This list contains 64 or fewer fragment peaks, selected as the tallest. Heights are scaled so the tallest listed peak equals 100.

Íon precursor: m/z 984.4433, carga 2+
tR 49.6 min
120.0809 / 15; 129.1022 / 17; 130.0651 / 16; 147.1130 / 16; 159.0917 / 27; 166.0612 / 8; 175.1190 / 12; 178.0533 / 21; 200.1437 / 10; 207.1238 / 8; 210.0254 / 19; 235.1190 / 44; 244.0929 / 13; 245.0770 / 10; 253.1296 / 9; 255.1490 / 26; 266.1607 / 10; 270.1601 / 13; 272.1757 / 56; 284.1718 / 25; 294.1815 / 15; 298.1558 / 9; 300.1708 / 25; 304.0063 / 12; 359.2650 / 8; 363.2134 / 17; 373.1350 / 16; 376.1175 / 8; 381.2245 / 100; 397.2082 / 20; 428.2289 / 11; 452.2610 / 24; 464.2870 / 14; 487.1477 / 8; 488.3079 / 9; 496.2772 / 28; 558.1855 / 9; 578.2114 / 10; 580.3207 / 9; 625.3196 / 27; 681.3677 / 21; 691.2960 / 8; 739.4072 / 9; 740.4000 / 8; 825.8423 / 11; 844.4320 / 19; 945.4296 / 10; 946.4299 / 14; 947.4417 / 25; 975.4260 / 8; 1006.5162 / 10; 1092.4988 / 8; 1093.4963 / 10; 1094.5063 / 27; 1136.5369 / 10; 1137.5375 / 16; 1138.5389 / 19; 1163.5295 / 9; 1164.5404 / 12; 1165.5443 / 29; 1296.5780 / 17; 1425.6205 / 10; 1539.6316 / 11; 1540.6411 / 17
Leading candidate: WLQDEMAFCYTQAPHK
Conf.: high
PTMs: none; Molecular formula: C89H126N22O25S2; Theoretical neutral mass: 1966.8706 Da; Bond coverage: 14 of 15; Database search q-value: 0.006; Protein's organism: Homo sapiens; Order taken from the database: W1-L2
Peak assignments:
F immonium	120.0809
y1-H2O	129.1022
y1	147.1130
W immonium	159.0917
internal PH-CO	207.1238
internal PH	235.1190
internal QD	244.0929
internal DE	245.0770
y2-H2O	266.1607
a2	272.1757
y2	284.1718
b2	300.1708
y3-H2O	363.2134
internal QDE	373.1350
internal DEM	376.1175
y3	381.2245
b3	428.2289
y4	452.2610
y5	580.3207
y6	681.3677
y7	844.4320
y8	947.4417
y9	1094.5063
y10	1165.5443
y11	1296.5780
y12	1425.6205

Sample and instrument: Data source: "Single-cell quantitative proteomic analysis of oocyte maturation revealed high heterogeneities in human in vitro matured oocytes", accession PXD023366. organism=Homo sapiens. Experimental condition: material: oocyte (single cell); time: germinal vesicle stage; treatment: none (immature). The digesting enzyme was trypsin. Instrument: Q Exactive HF; fragmentation: HCD.